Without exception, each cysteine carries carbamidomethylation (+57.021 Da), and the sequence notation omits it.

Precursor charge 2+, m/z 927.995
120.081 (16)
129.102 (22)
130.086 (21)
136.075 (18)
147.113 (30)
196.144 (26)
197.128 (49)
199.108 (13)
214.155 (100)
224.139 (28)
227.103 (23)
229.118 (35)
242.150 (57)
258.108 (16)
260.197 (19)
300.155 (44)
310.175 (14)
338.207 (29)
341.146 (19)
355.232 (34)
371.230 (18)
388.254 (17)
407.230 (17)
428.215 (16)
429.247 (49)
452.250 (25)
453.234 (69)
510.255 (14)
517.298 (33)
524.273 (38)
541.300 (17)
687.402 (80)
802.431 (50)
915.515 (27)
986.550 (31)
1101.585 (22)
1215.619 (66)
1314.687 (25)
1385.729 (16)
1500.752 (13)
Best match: QLLDAVNDAIDGLEQIK
Reliability: 0.99
PTMs: none; Molecular formula: C80H135N21O29; Monoisotopic mass: 1853.9735 Da; Bond coverage: 14 of 16; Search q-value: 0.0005; Observed mass: 1853.975 Da
Peak labels:
y_1-H2O	129.102
y_1-NH3	130.086
y_1	147.113
a_2	214.155
b_2-H2O	224.139
int LD	229.118
b_2	242.150
int EQ	258.108
y_2	260.197
int LDA	300.155
b_3-NH3	338.207
b_3	355.232
y_3-NH3	371.230
y_3	388.254
int GLEQ	428.215
b_4-H2O	452.250
b_4-NH3	453.234
y_4	517.298
b_5-NH3	524.273
b_5	541.300
y_6	687.402
y_7	802.431
y_8	915.515
y_9	986.550
y_10	1101.585
y_11	1215.619
y_12	1314.687
y_13	1385.729
y_14	1500.752

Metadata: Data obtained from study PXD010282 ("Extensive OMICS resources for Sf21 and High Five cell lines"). The study covers Spodoptera frugiperda and Trichoplusia ni. Conditions of this sample: strain: Sf21; material: cells; extract: tryptic peptides, high pH reversed-phase prefractionated; method: MaxQuant Andromeda peak list, HCD FTMS. Digestion protease: trypsin. Fragment m/z values are singly charged equivalents where a charge could be assigned, and as recorded otherwise.